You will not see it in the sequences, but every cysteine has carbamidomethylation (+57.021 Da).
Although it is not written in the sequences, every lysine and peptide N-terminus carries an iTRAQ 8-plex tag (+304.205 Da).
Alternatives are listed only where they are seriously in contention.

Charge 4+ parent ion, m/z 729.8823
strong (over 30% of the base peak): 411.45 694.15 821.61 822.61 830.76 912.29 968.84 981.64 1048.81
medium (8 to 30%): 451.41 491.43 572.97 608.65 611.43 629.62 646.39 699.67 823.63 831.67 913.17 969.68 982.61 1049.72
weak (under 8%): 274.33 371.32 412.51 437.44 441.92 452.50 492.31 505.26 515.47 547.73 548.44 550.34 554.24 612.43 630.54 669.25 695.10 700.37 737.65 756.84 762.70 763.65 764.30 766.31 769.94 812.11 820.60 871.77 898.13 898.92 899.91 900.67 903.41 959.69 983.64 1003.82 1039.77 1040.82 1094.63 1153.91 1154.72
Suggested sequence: IHVDLFDLESGEYLCPLCK
Posterior probability: 99%
Formula: C117[13C]14H206N30[15N]2O38S2; Precursor error: -0.7 ppm; Matched intensity: 71%; Bonds covered: 8 of 18; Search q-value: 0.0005; Protein match: E3 ubiquitin-protein ligase (Ubr1, D5MTG9); Protein positions: 1186-1204
Identified fragments:
821.61,y4
912.29,b13^2+
830.76,b12^2+ or y11^2+
968.84,b14^2+
1048.81,b15^2+
822.61,y4 M+1
694.15,b9^2+
981.64,y5
411.45,y4^2+
491.43,y5^2+
611.43,y2
451.41,y1
982.61,y5 M+1
629.62,b8^2+ or y7^2+
572.97,b7^2+
737.65,b10^2+
612.43,y2 M+1
1153.91,b17^2+
1094.63,y6
452.50,y1 M+1

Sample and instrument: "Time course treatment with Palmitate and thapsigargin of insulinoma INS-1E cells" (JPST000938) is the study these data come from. organism=Rattus rattus. Sample conditions: material: INS-1E insulinoma cells; strain: INS-1E. The proteins underwent trypsin digestion. These are CID spectra acquired on LTQ Orbitrap Velos. Fragment masses are of low resolution, good to about 0.5 m/z.